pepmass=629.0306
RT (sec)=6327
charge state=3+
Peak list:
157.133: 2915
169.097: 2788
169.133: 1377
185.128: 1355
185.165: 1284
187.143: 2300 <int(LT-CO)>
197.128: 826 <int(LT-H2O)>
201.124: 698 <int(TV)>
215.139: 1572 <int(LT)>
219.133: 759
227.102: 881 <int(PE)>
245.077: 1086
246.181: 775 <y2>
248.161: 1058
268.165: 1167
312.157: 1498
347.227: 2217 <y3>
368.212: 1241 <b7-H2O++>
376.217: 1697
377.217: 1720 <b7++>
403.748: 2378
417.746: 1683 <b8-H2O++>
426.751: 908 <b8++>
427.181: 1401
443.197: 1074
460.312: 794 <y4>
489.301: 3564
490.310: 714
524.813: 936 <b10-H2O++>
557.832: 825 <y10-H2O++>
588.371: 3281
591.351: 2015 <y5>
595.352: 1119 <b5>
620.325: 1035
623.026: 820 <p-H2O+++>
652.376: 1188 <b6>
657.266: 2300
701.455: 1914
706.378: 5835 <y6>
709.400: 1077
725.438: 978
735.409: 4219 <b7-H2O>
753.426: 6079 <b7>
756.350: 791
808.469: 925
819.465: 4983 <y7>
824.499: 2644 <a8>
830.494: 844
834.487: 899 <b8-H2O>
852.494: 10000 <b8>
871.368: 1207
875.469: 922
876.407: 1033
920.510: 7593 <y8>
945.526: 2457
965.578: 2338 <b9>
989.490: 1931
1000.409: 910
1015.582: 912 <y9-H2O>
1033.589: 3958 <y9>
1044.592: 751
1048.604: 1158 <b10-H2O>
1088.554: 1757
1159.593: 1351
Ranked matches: {"VRIPEGTVLTLDMLTVK": 0.99}
Mods: none
Monoisotopic mass: 1884.0754 Da
Explained intensity: 59%
Bond coverage: 11 of 16
Precursor neutral mass: 1884.070 Da
Residues the ladder does not order: V1-E5, V16-K17

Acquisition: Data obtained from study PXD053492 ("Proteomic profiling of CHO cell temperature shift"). Sample origin: Cricetulus griseus. Recorded for this sample: strain: CHO-K1 (monoclonal antibody producing); material: cells; medium: SFM-II; treatment: 37 °C (no shift). Proteins were subjected to digestion with trypsin. Acquired on Orbitrap Eclipse with HCD.